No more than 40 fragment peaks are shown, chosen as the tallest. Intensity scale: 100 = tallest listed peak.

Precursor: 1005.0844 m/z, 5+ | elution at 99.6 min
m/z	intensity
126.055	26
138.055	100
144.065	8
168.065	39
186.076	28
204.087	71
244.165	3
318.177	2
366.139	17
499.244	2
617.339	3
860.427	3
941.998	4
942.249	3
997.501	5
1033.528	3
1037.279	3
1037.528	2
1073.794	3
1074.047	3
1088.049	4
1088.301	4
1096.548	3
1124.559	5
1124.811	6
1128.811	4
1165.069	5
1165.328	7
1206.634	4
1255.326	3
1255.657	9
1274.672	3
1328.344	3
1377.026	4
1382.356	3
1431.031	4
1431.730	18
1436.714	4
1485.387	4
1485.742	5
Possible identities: unassigned

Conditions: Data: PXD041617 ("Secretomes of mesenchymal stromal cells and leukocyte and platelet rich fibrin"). Sample from Homo sapiens. The sample: material: L-PRF conditioned medium; extract: conditioned medium, 3 kDa ultrafiltration. Digestion enzyme: trypsin. Recorded with HCD fragmentation (instrument: LTQ Orbitrap Elite).